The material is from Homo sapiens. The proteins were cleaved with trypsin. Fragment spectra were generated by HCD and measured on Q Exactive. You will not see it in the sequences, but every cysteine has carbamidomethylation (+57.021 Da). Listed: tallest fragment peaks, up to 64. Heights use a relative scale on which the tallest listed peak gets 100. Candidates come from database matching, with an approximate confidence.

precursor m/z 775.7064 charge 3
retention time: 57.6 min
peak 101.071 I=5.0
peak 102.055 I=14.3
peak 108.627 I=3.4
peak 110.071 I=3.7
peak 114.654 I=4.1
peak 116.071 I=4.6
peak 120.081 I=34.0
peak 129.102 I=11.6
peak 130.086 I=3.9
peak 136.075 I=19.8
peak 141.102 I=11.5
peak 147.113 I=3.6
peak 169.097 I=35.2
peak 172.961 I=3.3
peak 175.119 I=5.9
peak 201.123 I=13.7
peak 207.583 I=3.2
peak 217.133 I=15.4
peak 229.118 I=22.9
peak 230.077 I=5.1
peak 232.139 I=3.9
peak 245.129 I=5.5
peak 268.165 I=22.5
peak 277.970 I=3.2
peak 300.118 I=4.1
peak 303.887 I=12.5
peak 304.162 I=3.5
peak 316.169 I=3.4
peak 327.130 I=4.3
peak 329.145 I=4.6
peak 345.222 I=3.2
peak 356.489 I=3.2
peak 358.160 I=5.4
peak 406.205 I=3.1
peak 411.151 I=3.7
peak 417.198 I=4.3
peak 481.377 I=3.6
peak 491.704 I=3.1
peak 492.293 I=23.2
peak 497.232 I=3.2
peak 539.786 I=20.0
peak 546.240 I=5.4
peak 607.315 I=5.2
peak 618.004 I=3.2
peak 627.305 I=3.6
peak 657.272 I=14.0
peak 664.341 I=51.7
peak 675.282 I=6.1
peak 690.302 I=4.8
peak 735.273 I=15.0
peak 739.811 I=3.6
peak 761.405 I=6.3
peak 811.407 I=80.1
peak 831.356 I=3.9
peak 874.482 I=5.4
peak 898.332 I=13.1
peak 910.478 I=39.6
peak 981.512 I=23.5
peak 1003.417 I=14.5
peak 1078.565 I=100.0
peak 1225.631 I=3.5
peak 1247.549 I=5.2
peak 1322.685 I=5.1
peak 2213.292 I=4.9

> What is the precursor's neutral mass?
First m/z − 1.00728, then × 3: 2324.097 Da.

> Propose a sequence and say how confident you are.
- VEESTQ[Deamidated]VGGDPFPAVFGDFLGR [99%]

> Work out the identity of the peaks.
102.055 immonium E
120.081 immonium F
141.102 internal PA-CO
169.097 internal PA
175.119 y1
201.123 a2
217.133 internal PF-CO
229.118 b2
230.077 internal GGD
232.139 y2
245.129 internal PF
268.165 internal PAV
304.162 y5^2
327.130 internal GGDP
329.145 internal VGGD
345.222 y3
358.160 b3
406.205 y7^2
417.198 internal STQ[Deamidated]V
492.293 y4
539.786 y10^2
546.240 b5
607.315 y5
657.272 b6-H2O
664.341 y6
675.282 b6
811.407 y7
910.478 y8
981.512 y9
1003.417 b10
1078.565 y10
1225.631 y11
1247.549 b12
1322.685 y12

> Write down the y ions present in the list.
y1, y2, y3, y4, y5, y6, y7, y8, y9, y10, y11 and y12.

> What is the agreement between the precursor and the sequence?
A theoretical m/z of 775.7060 puts the error at +0.5 ppm.